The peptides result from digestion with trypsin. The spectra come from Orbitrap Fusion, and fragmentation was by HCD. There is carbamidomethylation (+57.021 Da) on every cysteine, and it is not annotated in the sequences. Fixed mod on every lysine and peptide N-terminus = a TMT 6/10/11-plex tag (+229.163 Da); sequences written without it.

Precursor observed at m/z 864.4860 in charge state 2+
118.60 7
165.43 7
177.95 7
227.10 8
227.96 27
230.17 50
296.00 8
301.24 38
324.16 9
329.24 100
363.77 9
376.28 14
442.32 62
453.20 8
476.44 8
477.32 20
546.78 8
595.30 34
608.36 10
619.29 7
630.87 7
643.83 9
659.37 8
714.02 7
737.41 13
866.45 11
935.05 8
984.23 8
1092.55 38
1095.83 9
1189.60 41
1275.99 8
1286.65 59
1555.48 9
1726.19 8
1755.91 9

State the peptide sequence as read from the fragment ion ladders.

The precursor ion at m/z 864.4860 carries charge 2+, so its neutral mass is 1726.957 Da.

Take water plus a proton (19.018) as the start and read the y series from the C-terminus:
y1 376.28: +357.26 = K(+229.16)
y2 477.32: +101.04 = T
y3 608.36: +131.04 = M
y4 737.41: +129.05 = E
y5 866.45: +129.04 = E
y7 1092.55: +226.10 = perhaps E + P (order unknown)
y8 1189.60: +97.05 = P
y9 1286.65: +97.05 = P
Gap from the last y ion to MH+: 441.31 = perhaps L/I + V, after taking off the terminal +229.16 (order unknown)

Take a proton (1.007) as the start and read the b series from the N-terminus:
b1 329.24: +328.23 = V with the terminal +229.16
b2 442.32: +113.08 = L/I

These steps get as far as VLPP{226.10}EEMTK, leaving the gaps open. Leu and Ile weigh the same, so both are written L.

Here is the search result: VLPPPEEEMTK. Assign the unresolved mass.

PE weighs 226.095, for the gap of 226.10.
Whole peptide: calculated 1726.958 Da, measured 1726.957.

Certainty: secure, 99%
Marked peaks:
- 376.28: y1+
- 477.32: y2+
- 608.36: y3+
- 737.41: y4+
- 866.45: y5+
- 1092.55: y7+
- 546.78: y7++
- 1189.60: y8+
- 595.30: y8++
- 1286.65: y9+
- 643.83: y9++
- 329.24: b1+
- 442.32: b2+
- 301.24: a1+
- 227.10: internal-PE
- 324.16: internal-PPE
- 453.20: internal-PPEE
- 230.17: tag ion